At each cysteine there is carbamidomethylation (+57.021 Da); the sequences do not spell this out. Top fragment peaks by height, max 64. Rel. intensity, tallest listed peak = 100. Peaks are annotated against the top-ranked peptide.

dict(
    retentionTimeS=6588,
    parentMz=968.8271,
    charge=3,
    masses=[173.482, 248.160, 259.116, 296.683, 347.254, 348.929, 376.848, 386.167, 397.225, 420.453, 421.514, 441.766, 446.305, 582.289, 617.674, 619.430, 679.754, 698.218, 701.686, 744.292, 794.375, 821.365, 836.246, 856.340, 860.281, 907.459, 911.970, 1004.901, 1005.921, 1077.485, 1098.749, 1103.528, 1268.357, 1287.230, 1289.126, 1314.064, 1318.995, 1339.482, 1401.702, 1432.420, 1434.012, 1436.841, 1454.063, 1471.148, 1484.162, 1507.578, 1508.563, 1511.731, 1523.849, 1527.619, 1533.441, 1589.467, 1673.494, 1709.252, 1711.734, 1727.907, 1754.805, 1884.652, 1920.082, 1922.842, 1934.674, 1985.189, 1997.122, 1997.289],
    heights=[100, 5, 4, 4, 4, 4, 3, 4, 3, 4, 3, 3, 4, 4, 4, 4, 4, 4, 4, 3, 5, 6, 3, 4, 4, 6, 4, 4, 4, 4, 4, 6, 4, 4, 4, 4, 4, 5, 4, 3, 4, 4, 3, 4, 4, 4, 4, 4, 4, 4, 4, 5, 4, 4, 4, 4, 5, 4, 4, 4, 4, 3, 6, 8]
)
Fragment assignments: y2 = 248.160, y9 = 821.365, y11 = 1077.485, b7 = 794.375, b8 = 907.459
Best match: IVAEM(ox)YALPVQAGEILIQQGDSGDAATK (tentative)
Precursor neutral mass: 2903.459 Da

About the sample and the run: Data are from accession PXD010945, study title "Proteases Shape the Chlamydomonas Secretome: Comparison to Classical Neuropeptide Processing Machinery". The biological source of the sample is Chlamydomonas reinhardtii. Sample conditions: material: soluble secretome of mating gametes; extract: SDS-PAGE gel slice, tryptic digest. Protease used: trypsin. Setup: Orbitrap Fusion, HCD.